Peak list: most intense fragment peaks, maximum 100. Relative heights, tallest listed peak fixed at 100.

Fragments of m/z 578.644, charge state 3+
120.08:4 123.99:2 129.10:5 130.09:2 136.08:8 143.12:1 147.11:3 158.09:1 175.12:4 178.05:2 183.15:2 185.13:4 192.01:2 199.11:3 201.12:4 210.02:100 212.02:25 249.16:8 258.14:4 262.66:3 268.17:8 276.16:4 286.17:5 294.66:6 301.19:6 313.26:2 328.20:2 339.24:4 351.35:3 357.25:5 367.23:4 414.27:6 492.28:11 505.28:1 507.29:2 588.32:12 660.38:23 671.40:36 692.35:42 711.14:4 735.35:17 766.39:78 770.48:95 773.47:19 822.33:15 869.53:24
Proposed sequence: AGLKAM(+15.99)M(+15.99)PELLASIEK (90%)
PTMs: oxidation on M6 and oxidation on M7 | Molecular formula: C75H132N18O24S2 | Calculated mass: 1732.9103 Da | Bond coverage: 6 of 15 | Neutral mass: 1732.910 Da | Stretches of unproven order: A1-M6, P8-E9, L11-I14
Ion assignments: 129.10 -> y1-18, 130.09 -> y1-17, 147.11 -> y1, 258.14 -> y2-18, 276.16 -> y2, 294.66 -> b6^2+, 588.32 -> b6, 660.38 -> y6, 735.35 -> b7, 773.47 -> y7

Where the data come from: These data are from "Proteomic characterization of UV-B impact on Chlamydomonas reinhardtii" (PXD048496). The sample was sourced from Chlamydomonas reinhardtii. Recorded for this sample: material: cells, membrane-enriched pellet; treatment: control (UV-B blocked); time: 16 h; medium: High Salt Medium. Digestion enzyme: trypsin. Recorded on Q Exactive HF.